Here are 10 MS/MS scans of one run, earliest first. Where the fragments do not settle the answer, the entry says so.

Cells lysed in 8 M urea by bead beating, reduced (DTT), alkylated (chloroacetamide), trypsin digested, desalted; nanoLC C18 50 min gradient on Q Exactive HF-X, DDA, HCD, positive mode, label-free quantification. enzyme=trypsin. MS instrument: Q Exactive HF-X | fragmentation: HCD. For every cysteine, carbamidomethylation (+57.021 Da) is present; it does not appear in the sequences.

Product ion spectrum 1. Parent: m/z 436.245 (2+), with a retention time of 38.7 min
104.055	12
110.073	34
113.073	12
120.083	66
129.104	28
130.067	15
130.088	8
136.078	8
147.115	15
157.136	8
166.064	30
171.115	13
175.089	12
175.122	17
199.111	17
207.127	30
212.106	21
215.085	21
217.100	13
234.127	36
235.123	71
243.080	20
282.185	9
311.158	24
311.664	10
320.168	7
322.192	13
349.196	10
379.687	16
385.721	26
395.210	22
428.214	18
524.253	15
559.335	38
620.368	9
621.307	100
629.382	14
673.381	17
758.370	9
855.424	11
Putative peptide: TPNPLAMK
Match probability: 99%
Order not shown by the fragments: P4-L5, A6-M7
Assignments: y1 +K 147.115 | y3 +AM 349.196 | y5 +PL 559.335 | y6 +N 673.381 | y7^2 +P 385.721 | b2 +TP 199.111 | y1-H2O 129.104 | y1-NH3 130.088 | a2 171.115 | immonium M 104.055
Likely also present: NFGMPHPEGYR [z=3] - y1 175.122 | y3 395.210 | y4 524.253 | y5 621.307 | y6 758.370 | y7 855.424

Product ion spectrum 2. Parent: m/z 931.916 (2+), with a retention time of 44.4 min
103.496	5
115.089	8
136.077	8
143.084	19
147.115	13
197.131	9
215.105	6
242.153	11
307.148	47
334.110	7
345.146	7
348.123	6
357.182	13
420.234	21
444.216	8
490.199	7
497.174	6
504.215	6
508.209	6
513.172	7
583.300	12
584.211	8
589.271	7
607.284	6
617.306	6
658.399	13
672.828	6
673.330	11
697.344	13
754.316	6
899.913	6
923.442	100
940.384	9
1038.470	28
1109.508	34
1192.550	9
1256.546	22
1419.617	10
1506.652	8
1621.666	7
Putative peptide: AAVDSYM(ox)ADPENYICK
Match probability: 99%
Order not shown by the fragments: P10-E11
Assignments: y1 +K 147.115 | y2 +C 307.148 | y3 +I 420.234 | y4 +Y 583.300 | y5 +N 697.344 | y7 +PE 923.442 | y8 +D 1038.470 | y9 +A 1109.508 | y10 +M(ox) 1256.546 | y11 +Y 1419.617 | y12 +S 1506.652 | y13 +D 1621.666 | b2 +AA 143.084 | b3 +V 242.153 | b4 +D 357.182 | b5 +S 444.216 | b6 +Y 607.284 | b7 +M(ox) 754.316 | b9 +AD 940.384 | y10-CH4SO 1192.550 | b6-H2O 589.271 | a2 115.089 | precursor-CH4SO^2 899.913 | int. VD 215.105 | int. M(ox)AD 334.110 | int. YM(ox)AD 497.174 | int. PENY 504.215 | int. DSYM(ox) 513.172 | int. PENYI 617.306 | immonium Y 136.077

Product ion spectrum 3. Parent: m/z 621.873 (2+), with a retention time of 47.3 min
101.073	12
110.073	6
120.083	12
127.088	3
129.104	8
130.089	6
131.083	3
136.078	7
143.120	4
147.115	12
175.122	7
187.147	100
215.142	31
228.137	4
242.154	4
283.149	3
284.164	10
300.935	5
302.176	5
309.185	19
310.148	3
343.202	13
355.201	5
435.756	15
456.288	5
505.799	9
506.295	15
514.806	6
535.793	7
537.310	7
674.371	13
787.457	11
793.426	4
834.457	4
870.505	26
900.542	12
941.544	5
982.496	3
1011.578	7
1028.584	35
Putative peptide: TIQLIHSFGVK
Match probability: 99%
Order not shown by the fragments: T1-I2, S7-V10
Assignments: y1 +K 147.115 | y5 537.310 | y6 +H 674.371 | y7 +I 787.457 | y8 +L 900.542 | y9^2 +Q 514.806 | b2 +TI 215.142 | b3 +Q 343.202 | b4 +L 456.288 | y1-H2O 129.104 | y1-NH3 130.089 | y9-NH3 1011.578 | y9-H2O^2 505.799 | y9-NH3^2 506.295 | a2 187.147 | int. IQ 242.154 | immonium Q 101.073 | immonium H 110.073 | immonium F 120.083

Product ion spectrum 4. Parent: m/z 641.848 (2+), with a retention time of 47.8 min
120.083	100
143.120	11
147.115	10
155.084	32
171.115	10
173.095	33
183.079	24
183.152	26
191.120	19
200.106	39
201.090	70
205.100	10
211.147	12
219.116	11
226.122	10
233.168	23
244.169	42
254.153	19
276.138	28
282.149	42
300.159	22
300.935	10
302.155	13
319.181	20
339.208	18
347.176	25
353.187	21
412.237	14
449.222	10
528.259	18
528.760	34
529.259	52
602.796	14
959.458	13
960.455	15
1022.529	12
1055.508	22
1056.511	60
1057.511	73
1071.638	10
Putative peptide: FINEAYVELGK
Match probability: 60%
Assignments: y1 +K 147.115 | y9 1022.529 | a2 233.168 | immonium F 120.083

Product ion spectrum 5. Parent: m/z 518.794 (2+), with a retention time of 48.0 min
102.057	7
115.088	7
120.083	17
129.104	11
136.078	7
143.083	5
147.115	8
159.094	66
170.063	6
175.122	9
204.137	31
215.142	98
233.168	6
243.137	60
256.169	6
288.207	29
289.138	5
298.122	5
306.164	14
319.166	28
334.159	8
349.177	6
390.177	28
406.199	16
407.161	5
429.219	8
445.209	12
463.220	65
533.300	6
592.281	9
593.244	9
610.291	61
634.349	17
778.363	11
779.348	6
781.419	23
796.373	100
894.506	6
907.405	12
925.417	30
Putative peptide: AAIFTALSDK
Match probability: 90%
Order not shown by the fragments: A6-L7, S8-D9
Assignments: y1 +K 147.115 | y3 +SD 349.177 | y5 +AL 533.300 | y6 +T 634.349 | y7 +F 781.419 | y8 +I 894.506 | b2 +AA 143.083 | b3 +I 256.169 | y1-H2O 129.104 | a2 115.088 | immonium F 120.083

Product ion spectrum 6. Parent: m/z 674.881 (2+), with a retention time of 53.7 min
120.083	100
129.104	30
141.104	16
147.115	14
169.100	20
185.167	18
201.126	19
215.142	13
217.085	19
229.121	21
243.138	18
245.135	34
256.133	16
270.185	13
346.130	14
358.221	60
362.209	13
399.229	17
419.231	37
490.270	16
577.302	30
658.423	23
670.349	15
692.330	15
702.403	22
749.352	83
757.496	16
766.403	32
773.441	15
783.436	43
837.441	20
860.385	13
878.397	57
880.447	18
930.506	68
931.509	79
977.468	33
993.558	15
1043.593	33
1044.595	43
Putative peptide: TDEFVVPTVITK
Match probability: 90%
Order not shown by the fragments: T1-D2, F4-V5, P7-T11
Assignments: y1 +K 147.115 | y6 658.423 | y7 +V 757.496 | b2 +TD 217.085 | b3 +E 346.130 | y1-H2O 129.104 | immonium F 120.083

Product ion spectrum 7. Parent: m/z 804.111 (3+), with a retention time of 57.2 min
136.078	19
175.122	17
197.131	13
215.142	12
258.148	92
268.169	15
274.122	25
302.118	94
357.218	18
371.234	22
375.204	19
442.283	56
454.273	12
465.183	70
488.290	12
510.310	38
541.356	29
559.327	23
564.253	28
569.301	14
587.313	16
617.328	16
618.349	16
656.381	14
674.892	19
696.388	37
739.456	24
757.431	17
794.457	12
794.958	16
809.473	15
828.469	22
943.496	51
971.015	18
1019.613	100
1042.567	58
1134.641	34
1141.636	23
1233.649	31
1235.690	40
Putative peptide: LTAAIFNLGYLPGGDKEITTTSK
Match probability: 60%
Assignments: y12 1233.649 | y12^2 617.328 | y18^2 971.015 | b2 +LT 215.142 | b4 +AA 357.218 | b2-H2O 197.131 | b3-H2O 268.169 | immonium Y 136.078
Likely also present: DWYVVDATDVPLGR [z=2] - y1 175.122 | b2 302.118 | y4 442.283 | b3 465.183 | y5 541.356 | b4 564.253 | y6 656.381 | y7 757.431 | y8 828.469 | y9 943.496 | y10 1042.567 | y11 1141.636

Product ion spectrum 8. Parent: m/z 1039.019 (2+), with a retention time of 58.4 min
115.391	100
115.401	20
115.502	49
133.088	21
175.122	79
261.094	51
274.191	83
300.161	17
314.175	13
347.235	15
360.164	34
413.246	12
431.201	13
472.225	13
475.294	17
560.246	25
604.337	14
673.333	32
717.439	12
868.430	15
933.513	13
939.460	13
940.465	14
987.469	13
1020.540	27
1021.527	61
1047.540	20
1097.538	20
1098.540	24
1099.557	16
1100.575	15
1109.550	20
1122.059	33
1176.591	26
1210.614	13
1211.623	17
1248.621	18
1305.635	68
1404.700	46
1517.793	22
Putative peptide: MEVAELVEENSELEQSLK
Match probability: 99%
Order not shown by the fragments: M1-E2, N10-L13, S16-K18
Assignments: y3 +SLK 347.235 | y4 +Q 475.294 | y5 +E 604.337 | y9 1047.540 | y10 +E 1176.591 | y11 +E 1305.635 | y12 +V 1404.700 | y13 +L 1517.793 | b2 +ME 261.094 | b3 +V 360.164 | b4 +A 431.201 | b5 +E 560.246 | b6 +L 673.333 | int. EVA 300.161 | int. AEL 314.175 | int. VAEL 413.246

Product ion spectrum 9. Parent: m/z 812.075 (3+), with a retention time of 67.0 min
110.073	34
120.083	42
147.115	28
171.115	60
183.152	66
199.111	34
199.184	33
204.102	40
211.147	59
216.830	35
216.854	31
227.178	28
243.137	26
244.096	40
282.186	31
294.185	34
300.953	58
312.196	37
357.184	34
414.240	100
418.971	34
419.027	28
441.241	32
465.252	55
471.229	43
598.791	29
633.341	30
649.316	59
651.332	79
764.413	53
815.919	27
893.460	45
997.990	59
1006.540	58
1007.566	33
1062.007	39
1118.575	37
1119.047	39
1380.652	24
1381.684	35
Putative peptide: TPLEYAEHINEMLEIWGNFK
Match probability: 99%
Order not shown by the fragments: T1-P2, Y5-E7, I9-E11, G17-N18
Assignments: y1 +K 147.115 | y2 +F 294.185 | y4 +GN 465.252 | y5 +W 651.332 | y6 +I 764.413 | y7 +E 893.460 | y8 +L 1006.540 | y13^2 815.919 | y17^2 1062.007 | b2 +TP 199.111 | b3 +L 312.196 | b4 +E 441.241 | b8^2 471.229 | b11^2 +INE 649.316 | a2 171.115 | int. PL-CO 183.152 | int. PL 211.147 | int. LE 243.137 | int. NE 244.096 | int. INE 357.184 | immonium H 110.073 | immonium F 120.083

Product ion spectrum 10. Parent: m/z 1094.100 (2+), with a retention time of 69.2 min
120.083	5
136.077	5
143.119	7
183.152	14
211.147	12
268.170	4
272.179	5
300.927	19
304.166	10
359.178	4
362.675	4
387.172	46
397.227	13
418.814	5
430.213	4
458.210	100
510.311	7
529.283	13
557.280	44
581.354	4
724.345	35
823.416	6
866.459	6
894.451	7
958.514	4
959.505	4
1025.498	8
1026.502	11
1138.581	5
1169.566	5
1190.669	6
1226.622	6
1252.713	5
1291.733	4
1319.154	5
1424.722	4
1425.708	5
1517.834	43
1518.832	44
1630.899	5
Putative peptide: (pyro)-QQFAVIPETPVLYDELTLK
Match probability: 90%
Order not shown by the fragments: Q1-F3, P7-E8, T9-K19
Assignments: y11 1291.733 | y13 +PE 1517.834 | b3 +(pyro)-QQF 387.172 | b4 +A 458.210 | b5 +V 557.280 | a3 359.178 | a4 430.213 | a5 529.283 | int. IP-CO 183.152 | int. IP 211.147 | immonium F 120.083 | immonium Y 136.077 | y13 13C 1518.832